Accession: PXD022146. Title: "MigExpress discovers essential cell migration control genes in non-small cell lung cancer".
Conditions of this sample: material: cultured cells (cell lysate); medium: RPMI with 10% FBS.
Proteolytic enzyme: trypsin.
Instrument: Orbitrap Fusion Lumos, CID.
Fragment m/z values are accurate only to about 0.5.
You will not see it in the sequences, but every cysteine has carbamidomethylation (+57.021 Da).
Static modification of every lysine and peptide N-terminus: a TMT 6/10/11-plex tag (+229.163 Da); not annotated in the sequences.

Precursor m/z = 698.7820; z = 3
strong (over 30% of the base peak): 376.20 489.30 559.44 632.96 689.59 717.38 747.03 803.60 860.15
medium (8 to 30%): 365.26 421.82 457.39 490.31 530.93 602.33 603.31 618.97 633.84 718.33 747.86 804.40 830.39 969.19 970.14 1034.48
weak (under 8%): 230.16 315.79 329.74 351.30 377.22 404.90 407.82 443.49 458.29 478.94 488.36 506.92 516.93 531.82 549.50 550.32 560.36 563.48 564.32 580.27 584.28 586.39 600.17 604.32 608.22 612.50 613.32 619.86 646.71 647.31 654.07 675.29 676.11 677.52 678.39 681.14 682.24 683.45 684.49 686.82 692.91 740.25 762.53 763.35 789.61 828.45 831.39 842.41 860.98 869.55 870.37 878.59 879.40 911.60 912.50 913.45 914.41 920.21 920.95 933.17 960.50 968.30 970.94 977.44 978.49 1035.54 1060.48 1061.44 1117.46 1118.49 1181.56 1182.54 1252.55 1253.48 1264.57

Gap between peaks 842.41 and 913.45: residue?
The step is 71.04; alanine (A) has residue mass 71.04 and matches it.

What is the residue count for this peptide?
13 residues.

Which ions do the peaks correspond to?
y1+ (376.20), y2+ (489.30), y3+ (602.33), y4+ (717.38), y5+ (830.39), y6+ (977.44), y7+ (1034.48), y8+ (1181.56), y10++ (683.45), b2++ (329.74), b3++ (365.26), b4+ (842.41), b4++ (421.82), b5+ (913.45), b5++ (457.39), b6++ (530.93), b8++ (632.96), b9++ (689.59), b10++ (747.03), b11++ (803.60), b12++ (860.15), b7++ or a1+ (559.44), y1+ iso1 (377.22), y2+ iso1 (490.31), y3+ iso1 (603.31), y4+ iso1 (718.33), y5+ iso1 (831.39), b5+ iso1 (914.41), y6+ iso1 (978.49), y7+ iso1 (1035.54), y8+ iso1 (1182.54)

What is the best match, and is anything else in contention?
* KAALAFGFLDLLK (99%)

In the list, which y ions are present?
y1, y2, y3, y4, y5, y6, y7, y8 and y10.

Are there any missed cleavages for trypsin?
1, namely after K1.